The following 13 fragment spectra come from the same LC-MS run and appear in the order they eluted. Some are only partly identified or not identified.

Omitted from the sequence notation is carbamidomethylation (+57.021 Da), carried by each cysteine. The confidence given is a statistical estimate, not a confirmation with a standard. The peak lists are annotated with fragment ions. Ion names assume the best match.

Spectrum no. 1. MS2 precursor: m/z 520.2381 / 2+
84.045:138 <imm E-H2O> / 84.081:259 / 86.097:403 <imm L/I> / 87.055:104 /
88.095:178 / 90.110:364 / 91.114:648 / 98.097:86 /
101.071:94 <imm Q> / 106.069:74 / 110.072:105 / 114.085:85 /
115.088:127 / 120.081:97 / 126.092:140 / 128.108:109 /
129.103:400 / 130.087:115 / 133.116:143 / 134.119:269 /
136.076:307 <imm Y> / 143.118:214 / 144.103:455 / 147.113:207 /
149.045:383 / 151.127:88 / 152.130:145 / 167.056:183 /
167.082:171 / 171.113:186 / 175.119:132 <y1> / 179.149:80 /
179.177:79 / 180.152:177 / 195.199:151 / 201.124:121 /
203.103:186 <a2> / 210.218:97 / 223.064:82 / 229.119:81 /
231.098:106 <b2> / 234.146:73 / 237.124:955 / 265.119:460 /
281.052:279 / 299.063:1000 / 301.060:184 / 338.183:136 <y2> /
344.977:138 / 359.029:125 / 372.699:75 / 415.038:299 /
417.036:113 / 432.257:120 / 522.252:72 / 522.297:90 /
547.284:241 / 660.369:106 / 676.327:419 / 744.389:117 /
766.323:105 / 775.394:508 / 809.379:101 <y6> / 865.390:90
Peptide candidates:
* TEQDIDYR, 85%
* none of these, 15%
Precursor error: -0.2 ppm | Matched intensity: 12% | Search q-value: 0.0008

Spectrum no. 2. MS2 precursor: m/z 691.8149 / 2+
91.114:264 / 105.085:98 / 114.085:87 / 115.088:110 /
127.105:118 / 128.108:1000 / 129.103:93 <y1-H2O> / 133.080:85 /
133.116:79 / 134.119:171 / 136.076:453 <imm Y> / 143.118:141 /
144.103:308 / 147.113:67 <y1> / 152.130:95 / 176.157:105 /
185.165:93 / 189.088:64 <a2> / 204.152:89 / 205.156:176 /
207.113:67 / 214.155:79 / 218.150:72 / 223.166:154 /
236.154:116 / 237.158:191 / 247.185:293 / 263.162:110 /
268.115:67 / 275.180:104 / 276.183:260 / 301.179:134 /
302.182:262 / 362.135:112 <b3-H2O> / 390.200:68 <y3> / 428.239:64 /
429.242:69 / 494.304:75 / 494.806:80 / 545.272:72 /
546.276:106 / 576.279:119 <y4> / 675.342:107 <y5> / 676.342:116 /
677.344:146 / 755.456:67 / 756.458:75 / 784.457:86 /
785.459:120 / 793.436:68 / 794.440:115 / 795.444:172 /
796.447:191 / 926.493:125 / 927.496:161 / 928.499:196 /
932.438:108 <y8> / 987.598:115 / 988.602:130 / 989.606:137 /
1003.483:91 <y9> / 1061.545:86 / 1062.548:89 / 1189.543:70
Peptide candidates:
* DTYADAAVWNEK, 90%
Precursor error: +0.2 ppm | Matched intensity: 14% | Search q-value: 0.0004

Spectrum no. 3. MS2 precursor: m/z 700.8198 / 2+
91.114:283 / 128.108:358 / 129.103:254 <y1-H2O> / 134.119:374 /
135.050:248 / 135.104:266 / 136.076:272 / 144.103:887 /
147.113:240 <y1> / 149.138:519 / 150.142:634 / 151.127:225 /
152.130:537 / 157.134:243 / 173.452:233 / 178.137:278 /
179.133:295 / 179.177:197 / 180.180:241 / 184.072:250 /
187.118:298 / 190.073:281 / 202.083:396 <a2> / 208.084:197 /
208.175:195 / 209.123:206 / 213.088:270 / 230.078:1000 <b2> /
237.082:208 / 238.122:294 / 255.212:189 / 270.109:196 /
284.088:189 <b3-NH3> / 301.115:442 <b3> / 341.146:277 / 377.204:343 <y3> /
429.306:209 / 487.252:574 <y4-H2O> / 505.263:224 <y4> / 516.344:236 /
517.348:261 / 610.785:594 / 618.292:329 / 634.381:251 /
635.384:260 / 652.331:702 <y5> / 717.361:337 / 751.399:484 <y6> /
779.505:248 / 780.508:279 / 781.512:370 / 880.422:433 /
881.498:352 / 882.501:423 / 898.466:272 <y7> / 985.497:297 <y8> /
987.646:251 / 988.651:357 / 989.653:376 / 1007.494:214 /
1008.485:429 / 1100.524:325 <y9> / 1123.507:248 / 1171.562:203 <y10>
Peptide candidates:
* NDADSFVFQTEK, 99%
Precursor error: -0.4 ppm | Matched intensity: 28% | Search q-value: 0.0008

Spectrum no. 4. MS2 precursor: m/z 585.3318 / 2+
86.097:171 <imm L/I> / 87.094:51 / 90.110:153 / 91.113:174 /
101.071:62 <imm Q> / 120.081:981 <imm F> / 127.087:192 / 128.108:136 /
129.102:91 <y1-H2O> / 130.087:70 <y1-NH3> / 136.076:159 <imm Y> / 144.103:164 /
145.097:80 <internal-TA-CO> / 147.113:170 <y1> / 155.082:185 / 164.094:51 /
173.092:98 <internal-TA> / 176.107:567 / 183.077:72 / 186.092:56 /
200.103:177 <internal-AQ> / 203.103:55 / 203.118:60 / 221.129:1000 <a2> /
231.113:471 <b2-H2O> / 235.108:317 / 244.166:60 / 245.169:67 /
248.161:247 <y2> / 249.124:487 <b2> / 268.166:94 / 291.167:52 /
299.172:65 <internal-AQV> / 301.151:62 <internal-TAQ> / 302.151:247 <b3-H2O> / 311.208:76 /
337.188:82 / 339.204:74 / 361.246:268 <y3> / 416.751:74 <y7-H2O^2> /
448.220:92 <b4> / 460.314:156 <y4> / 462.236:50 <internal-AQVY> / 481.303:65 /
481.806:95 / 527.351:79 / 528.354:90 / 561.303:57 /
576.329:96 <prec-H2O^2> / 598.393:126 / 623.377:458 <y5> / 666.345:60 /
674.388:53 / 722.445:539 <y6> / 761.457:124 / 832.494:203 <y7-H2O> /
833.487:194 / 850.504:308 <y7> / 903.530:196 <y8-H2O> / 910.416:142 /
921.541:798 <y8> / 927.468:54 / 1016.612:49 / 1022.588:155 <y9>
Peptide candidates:
* FTAQVYVLTK, 99%
Precursor error: -0.1 ppm | Matched intensity: 67% | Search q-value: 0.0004
Further peaks fit a co-eluting peptide: GPLAAYPVVGVK/2 at m/z 585.85, with b2 155.082, b3 268.166, b4 339.204, y6 598.393, y7 761.457, y10 1016.612

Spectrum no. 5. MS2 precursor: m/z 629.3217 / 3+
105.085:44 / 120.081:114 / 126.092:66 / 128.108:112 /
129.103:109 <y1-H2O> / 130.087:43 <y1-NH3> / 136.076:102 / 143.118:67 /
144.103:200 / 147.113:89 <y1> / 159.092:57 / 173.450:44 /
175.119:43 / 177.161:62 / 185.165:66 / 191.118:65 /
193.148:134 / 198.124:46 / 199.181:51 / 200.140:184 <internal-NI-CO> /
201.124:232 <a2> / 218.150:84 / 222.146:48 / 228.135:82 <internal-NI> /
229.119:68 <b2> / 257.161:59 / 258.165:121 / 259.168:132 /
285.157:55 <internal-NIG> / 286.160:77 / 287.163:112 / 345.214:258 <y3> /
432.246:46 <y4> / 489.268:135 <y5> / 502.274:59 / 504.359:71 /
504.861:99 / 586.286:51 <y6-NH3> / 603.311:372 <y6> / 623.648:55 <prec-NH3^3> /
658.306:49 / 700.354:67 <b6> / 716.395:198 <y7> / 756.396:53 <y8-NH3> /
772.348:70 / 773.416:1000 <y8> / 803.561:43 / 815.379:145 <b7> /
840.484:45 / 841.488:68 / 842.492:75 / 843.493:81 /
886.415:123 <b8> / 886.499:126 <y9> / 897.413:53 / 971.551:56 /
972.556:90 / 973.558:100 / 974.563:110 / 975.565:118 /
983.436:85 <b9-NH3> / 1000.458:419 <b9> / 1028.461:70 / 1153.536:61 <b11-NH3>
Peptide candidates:
* DLKDLDDANIGLNGSPTK, 99%
Precursor error: +0.2 ppm | Matched intensity: 56% | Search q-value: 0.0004

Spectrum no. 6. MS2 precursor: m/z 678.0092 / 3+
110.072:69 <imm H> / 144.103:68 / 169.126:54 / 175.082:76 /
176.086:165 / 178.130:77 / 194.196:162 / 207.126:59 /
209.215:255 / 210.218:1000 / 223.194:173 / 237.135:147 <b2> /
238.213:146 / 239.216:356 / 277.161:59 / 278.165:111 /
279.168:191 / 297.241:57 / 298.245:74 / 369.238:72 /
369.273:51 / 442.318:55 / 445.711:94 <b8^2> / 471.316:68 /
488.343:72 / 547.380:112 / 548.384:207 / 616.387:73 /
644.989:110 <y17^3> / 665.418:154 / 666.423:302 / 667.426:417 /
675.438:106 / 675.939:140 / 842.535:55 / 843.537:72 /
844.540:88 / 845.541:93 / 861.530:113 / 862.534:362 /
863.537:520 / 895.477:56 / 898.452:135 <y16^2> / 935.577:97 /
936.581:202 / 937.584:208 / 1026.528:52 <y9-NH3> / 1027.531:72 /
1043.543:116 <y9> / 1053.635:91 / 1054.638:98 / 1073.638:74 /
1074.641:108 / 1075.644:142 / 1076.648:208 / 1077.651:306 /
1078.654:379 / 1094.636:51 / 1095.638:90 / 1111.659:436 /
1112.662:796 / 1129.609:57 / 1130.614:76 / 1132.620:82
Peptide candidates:
* VHDVSNTHVSYLISDAFK, 60%
* none of these, 40%

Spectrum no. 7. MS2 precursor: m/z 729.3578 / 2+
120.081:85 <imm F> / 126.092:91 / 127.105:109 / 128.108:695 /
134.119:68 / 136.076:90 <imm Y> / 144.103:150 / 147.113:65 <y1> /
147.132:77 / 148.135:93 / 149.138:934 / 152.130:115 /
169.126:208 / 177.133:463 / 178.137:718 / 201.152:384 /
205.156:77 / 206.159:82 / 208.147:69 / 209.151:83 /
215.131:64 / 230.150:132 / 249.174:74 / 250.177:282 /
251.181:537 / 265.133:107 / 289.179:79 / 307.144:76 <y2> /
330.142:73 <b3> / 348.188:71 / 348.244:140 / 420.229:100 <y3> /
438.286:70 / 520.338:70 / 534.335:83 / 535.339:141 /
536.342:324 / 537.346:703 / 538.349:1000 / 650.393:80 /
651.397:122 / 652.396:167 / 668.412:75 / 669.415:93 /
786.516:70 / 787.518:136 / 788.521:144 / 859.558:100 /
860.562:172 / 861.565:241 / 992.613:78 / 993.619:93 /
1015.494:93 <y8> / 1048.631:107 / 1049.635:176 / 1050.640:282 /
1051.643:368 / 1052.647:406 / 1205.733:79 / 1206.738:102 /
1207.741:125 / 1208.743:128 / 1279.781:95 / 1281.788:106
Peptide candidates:
* SNQIFLDGYICK, 90%
Precursor error: -0.7 ppm | Matched intensity: 5% | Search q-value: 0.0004

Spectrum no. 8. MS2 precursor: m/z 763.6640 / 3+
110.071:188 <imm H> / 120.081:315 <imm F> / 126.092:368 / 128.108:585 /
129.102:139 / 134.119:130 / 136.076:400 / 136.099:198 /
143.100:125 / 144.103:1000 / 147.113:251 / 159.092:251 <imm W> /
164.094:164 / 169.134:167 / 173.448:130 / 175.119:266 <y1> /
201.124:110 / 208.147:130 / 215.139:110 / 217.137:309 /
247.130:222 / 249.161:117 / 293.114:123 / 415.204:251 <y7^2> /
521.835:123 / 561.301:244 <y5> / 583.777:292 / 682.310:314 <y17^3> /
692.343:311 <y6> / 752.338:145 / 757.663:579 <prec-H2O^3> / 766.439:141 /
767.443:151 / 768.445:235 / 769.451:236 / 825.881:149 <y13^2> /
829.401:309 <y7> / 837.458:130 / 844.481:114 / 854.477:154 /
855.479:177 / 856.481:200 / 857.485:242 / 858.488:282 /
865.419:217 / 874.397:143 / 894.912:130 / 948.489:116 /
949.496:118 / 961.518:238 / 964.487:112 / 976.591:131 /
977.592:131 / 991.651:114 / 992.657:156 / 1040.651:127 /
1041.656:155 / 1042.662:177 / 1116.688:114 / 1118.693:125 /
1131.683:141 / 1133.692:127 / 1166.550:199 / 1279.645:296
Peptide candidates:
* EDAGEHFTWNSWHMSGIER, 90%
Precursor error: -0.2 ppm | Matched intensity: 23% | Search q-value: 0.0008

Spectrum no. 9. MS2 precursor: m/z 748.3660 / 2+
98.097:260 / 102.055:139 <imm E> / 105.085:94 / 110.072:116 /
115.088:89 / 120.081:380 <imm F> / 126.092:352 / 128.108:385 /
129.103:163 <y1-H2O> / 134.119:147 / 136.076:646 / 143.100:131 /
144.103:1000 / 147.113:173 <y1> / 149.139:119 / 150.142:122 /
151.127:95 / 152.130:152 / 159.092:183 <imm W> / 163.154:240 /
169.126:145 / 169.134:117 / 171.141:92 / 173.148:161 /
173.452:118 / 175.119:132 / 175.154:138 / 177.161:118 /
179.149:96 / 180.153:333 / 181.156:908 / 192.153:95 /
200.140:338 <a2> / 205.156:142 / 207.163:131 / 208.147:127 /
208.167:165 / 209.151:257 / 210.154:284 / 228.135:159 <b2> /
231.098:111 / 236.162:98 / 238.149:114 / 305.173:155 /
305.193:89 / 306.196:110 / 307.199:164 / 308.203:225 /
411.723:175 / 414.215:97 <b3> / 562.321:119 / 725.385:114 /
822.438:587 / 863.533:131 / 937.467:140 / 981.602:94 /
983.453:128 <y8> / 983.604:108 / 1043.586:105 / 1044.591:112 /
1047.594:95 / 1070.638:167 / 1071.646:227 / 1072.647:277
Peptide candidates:
* NIWVFIETECGK, 90%
Precursor error: -0.2 ppm | Matched intensity: 14% | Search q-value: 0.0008

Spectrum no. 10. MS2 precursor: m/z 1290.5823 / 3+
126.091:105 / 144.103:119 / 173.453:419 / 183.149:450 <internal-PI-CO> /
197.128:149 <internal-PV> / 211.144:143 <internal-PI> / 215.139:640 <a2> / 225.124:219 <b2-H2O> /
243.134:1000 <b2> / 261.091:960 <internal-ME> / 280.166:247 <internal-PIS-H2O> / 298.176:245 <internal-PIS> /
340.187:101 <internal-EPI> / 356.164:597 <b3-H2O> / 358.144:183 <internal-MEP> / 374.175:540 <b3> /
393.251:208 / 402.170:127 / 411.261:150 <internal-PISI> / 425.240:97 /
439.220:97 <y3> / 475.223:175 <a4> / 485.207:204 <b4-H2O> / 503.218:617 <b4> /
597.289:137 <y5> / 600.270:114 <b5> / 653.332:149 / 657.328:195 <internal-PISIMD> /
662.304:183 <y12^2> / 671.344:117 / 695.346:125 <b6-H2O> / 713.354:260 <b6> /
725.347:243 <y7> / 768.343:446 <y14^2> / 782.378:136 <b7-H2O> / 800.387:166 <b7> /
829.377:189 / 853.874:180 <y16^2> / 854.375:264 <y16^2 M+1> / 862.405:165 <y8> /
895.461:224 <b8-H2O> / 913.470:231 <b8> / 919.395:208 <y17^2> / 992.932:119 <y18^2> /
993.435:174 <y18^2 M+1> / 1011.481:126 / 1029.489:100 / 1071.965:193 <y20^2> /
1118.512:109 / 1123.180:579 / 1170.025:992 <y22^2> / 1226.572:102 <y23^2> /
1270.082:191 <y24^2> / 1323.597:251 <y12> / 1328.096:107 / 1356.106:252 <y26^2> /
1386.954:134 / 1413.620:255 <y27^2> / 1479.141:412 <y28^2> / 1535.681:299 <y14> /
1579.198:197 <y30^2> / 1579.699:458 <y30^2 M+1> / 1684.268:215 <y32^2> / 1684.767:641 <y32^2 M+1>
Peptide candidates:
* ELMEPISIMDGDSLPVSAFMGNPDGQFEHGASAYEK, 99%
Precursor error: -0.5 ppm | Matched intensity: 85% | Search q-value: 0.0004

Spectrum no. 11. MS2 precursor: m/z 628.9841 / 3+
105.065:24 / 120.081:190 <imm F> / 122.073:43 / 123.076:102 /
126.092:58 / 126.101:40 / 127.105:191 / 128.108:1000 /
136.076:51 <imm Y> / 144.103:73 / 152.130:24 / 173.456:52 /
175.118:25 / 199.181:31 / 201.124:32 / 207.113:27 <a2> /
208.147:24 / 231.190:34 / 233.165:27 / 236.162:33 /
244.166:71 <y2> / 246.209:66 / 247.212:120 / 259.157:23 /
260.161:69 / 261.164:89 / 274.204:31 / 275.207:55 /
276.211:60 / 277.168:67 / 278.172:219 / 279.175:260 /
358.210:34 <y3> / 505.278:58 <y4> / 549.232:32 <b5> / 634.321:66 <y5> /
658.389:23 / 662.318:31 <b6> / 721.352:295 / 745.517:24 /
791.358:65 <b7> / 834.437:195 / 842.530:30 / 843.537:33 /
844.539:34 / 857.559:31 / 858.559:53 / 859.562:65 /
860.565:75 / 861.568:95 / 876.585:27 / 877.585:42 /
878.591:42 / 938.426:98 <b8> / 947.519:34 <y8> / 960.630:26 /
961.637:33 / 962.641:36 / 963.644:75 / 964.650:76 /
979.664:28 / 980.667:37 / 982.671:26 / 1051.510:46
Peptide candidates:
* YAGQEIEFVITEFNPK, 70%
* YAGQEIEFIVTEFNPK, 15%

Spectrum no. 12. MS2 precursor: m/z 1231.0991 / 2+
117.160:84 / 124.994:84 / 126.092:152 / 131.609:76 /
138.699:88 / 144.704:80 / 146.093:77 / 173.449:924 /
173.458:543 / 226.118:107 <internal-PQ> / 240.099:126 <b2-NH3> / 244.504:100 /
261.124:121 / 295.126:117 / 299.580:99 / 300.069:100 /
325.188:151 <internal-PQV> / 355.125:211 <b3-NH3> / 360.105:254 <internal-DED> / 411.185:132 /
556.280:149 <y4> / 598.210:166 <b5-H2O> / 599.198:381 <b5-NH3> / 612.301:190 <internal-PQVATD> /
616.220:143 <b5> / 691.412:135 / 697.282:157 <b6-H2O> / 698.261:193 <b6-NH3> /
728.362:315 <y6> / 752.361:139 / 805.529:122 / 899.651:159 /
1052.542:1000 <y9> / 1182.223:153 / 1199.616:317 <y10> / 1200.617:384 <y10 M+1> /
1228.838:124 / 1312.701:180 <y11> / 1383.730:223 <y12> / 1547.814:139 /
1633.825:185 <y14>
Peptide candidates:
* QQDEDVLSYALFPQVATDFFK, 90%
Precursor error: -0.5 ppm | Matched intensity: 56% | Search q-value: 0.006

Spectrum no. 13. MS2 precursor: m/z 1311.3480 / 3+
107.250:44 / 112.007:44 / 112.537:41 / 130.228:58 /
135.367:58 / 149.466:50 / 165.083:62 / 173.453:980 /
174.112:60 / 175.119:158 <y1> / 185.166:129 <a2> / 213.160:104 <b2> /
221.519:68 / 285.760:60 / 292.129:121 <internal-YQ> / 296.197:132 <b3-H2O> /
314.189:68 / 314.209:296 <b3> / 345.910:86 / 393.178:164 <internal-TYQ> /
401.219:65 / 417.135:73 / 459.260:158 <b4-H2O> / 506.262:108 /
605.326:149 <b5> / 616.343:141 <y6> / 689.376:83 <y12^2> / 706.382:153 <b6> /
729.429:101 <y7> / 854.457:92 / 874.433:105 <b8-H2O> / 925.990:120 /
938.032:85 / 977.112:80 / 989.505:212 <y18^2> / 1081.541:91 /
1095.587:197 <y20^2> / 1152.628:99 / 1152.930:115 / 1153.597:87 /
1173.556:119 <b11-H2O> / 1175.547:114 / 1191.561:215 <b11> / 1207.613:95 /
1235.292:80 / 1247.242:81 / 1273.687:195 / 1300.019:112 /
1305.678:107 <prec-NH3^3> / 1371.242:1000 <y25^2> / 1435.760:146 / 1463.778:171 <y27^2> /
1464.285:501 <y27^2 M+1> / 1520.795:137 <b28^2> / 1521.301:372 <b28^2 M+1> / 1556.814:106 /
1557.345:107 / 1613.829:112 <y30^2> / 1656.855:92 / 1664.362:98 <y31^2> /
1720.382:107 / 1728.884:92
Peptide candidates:
* LVTYQTDANGQPVNQILVEAATDIDKELYLGAVVDR, 90%
Precursor error: +0.2 ppm | Matched intensity: 57% | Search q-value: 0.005

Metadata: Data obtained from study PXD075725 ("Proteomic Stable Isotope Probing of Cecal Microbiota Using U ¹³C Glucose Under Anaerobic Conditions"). Proteomic stable isotope probing was used to identify active members of mouse cecal microbiota that assimilate carbon from glucose. Cecal microbiota were incubated anaerobically in deoxygenated M9 medium with 100% U-13C glucose, and proteins were analysed by metaproteomics to measure 13C incorporation. Sample details: organism: mouse cecal microbiota; treatment: 100% U-13C glucose labelling; medium: deoxygenated M9 medium with 0.3 g/L sodium thioglycolate; setting: anaerobic incubation. The protease here was trypsin. MS instrument: Orbitrap Fusion Lumos | fragmentation: HCD.